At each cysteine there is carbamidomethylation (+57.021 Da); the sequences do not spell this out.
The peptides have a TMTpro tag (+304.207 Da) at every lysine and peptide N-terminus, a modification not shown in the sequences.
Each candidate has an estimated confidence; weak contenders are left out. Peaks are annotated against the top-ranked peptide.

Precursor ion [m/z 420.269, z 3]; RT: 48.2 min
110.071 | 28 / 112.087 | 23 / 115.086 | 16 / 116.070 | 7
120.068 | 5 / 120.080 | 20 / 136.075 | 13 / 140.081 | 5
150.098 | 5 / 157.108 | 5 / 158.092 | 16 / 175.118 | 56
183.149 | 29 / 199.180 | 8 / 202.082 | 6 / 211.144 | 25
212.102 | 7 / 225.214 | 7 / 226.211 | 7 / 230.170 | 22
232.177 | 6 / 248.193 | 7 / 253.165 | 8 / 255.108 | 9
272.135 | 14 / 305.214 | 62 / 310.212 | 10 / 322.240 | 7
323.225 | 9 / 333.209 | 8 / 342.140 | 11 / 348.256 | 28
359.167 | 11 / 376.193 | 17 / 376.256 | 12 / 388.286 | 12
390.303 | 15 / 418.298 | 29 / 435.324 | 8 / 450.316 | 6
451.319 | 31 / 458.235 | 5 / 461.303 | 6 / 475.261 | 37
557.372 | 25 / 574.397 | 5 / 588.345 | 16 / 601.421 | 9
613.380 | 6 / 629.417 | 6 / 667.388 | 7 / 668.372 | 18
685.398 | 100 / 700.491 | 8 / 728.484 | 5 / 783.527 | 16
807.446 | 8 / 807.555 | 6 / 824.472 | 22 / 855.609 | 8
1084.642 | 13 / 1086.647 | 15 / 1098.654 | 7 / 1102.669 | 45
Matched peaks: 175.118 -> y1 +R, 376.193 -> y3 +SN, 475.261 -> y4 +V, 588.345 -> y5 +I, 685.398 -> y6 +P, 418.298 -> b1 +L, 574.397 -> b2 +R, 157.108 -> y1-H2O, 158.092 -> y1-NH3, 272.135 -> y2-NH3, 359.167 -> y3-NH3, 458.235 -> y4-NH3, 667.388 -> y6-H2O, 668.372 -> y6-NH3, 824.472 -> y7-NH3, 557.372 -> b2-NH3, 390.303 -> a1, 310.212 -> int. PIV, 112.087 -> R-NH3 immonium, 305.214 -> cleaved tag
Sequence: LRPIVSNR 0.99
Chemical formula: C49[13C]7H100N16[15N]2O14; Matched intensity: 48%; Bonds covered: 6 of 7; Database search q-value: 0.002; Protein match: Bone morphogenetic protein receptor type-1A (Bmpr1a, P36895); Precursor neutral mass: 1257.785 Da

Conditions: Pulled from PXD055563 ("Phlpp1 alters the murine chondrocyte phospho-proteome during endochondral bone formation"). In terms of species, the sample is from Mus musculus. Sample conditions: material: chondrocytes; extract: total protein (unenriched); fraction: 12. Proteins were cut into peptides with trypsin. MS used: Orbitrap Fusion Lumos.